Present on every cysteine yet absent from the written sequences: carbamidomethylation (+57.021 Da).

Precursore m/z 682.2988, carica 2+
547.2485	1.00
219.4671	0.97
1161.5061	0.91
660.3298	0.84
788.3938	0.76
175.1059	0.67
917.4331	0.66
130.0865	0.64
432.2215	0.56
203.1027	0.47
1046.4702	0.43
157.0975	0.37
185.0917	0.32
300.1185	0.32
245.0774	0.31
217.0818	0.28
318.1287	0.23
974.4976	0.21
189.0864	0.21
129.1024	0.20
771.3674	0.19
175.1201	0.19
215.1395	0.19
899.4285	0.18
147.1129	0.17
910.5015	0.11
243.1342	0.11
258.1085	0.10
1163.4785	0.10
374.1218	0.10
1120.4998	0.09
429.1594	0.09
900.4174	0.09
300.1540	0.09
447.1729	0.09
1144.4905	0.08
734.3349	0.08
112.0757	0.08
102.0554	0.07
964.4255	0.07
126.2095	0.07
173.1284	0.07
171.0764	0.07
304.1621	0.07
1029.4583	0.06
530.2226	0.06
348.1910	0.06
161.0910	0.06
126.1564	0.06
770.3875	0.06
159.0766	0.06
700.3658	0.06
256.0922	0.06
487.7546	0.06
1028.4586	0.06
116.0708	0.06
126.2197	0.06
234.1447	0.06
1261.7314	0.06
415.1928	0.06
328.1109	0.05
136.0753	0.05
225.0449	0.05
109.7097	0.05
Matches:
1. TTDEEQIDQER (confidence 90%)
Mods: none; Calculated monoisotopic mass: 1362.5899 Da; Precursor mass error: -5.0 ppm; Share of listed intensity explained: 68%; Bond coverage: 9 of 10; Protein match: Mitoferrin (mfrn, Q9VAY3); Residues: 310-320; Order not fixed by the main ion series: none
Annotated peaks: 547.25 -> y4, 1161.51 -> y9, 660.33 -> y5, 788.39 -> y6, 175.11 -> a2, 917.43 -> y7, 432.22 -> y3, 203.10 -> b2, 1046.47 -> y8, 185.09 -> b2-18, 300.12 -> b3-18, 245.08 -> int DE, 217.08 -> int TD, 318.13 -> b3, 189.09 -> int TD-28, 771.37 -> y6-17, 175.12 -> y1, 899.43 -> y7-18, 258.11 -> int EQ, 374.12 -> int DEE, 429.16 -> b4-18, 900.42 -> y7-17, 447.17 -> b4, 1144.49 -> y9-17, 102.06 -> Imm-E, 304.16 -> y2, 1029.46 -> y8-17, 530.22 -> y4-17, 770.39 -> y6-18, 1028.46 -> y8-18, 415.19 -> y3-17

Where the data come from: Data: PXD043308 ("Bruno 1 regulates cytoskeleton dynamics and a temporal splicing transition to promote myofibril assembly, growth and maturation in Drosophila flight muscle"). The sample originates from Drosophila melanogaster. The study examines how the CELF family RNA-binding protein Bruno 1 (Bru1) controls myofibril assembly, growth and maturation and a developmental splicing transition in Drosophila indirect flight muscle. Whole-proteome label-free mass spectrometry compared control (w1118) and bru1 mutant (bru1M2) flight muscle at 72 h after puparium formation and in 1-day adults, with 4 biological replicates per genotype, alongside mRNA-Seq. Recorded for this sample: material: flight muscle. The enzyme used for digestion was trypsin. Peptides were fragmented with HCD and the spectra were recorded on Q Exactive HF.